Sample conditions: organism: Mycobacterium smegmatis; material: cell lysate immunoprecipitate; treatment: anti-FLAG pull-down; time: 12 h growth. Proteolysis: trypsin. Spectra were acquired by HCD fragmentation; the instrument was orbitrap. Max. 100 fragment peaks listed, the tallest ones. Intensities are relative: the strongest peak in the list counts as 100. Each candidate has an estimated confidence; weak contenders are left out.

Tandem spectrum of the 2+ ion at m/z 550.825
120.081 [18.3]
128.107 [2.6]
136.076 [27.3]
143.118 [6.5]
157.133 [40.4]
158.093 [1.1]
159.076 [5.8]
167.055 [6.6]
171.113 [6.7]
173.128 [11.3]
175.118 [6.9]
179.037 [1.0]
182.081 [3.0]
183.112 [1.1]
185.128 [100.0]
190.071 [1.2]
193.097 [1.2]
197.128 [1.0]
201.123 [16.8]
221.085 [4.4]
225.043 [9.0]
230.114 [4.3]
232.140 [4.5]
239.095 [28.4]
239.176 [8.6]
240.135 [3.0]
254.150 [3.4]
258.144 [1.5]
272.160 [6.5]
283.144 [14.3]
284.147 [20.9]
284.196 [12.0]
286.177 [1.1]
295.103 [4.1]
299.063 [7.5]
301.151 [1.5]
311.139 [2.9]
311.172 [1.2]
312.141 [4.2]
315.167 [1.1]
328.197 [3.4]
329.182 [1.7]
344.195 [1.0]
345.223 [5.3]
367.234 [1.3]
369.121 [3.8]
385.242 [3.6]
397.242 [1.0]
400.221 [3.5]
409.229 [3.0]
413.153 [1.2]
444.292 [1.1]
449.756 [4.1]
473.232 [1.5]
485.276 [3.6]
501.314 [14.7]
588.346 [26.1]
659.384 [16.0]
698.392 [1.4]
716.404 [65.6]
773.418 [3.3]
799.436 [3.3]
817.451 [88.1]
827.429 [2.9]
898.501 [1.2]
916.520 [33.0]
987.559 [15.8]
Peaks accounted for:
m/z 175.118: y1+
m/z 232.140: y2+
m/z 345.223: y3+
m/z 444.292: y4+
m/z 501.314: y5+
m/z 588.346: y6+
m/z 659.384: y7+
m/z 716.404: y8+
m/z 817.451: y9+
m/z 409.229: y9++
m/z 916.520: y10+
m/z 987.559: y11+
m/z 185.128: b2+
m/z 284.196: b3+
m/z 385.242: b4+
m/z 158.093: y1-NH3+
m/z 328.197: y3-NH3+
m/z 698.392: y8-H2O+
m/z 799.436: y9-H2O+
m/z 400.221: y9-H2O++
m/z 898.501: y10-H2O+
m/z 449.756: y10-H2O++
m/z 485.276: y11-H2O++
m/z 367.234: b4-H2O+
m/z 157.133: a2+
m/z 143.118: int. AV-CO
m/z 159.076: int. TG
m/z 171.113: int. AV
m/z 173.128: int. VT-CO
m/z 183.112: int. VT-H2O
m/z 201.123: int. VT
m/z 230.114: int. TGA
m/z 240.135: int. VTG-H2O
m/z 254.150: int. AVT-H2O
m/z 258.144: int. VTG
m/z 272.160: int. AVT
m/z 315.167: int. ASGV
m/z 329.182: int. AVTG
Candidate: IAVTGASGVLGR
P(correct): 99%
Calculated mass: 1099.6350 Da | Share of listed intensity explained: 74% | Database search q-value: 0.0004 | Neutral mass: 1099.635 Da